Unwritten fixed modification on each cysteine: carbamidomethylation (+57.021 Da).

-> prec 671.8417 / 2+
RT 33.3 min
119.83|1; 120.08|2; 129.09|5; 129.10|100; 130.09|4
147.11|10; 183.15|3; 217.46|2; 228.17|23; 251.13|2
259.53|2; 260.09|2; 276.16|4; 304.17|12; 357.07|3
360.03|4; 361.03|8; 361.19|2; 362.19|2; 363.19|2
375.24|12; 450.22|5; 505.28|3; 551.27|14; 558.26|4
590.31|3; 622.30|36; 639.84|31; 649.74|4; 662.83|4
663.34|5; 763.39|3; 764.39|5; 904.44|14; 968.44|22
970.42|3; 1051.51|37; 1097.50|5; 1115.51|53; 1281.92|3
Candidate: VKFGM(ox)NVTSSEK
Reliability: high, 99%
Close rivals: -
Molecular formula: C57H95N15O20S
Theoretical neutral mass: 1341.6599 Da
Mass error: +6.7 ppm
Protein: Phosphatidylinositol-3,5-bisphosphate 3-phosphatase MTMR14 (MTMR14, Q8NCE2)
Residues: 221-232
Protein's organism: Homo sapiens
Fragment assignments:
- y(1) +K, 147.11
- y(2) +E, 276.16
- y(3) +S, 363.19
- y(4) +S, 450.22
- y(5) +T, 551.27
- y(7) +NV, 764.39
- y(9) +GM(ox), 968.44
- y(10) +F, 1115.51
- y(10)^2, 558.26
- y(11)^2 +K, 622.30
- b(2) +VK, 228.17
- b(3) +F, 375.24
- y(1)-H2O, 129.10
- y(1)-NH3, 130.09
- y(9)-CH4SO, 904.44
- y(10)-CH4SO, 1051.51
- y(10)-H2O, 1097.50
- y(11)-CH4SO^2, 590.31
- prec-CH4SO^2, 639.84
- prec-H2O^2, 662.83
- imm F, 120.08
- prec-H2O^2+i, 663.34

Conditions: Sample species: Homo sapiens. Cleaved with trypsin. Fragmentation mode: HCD.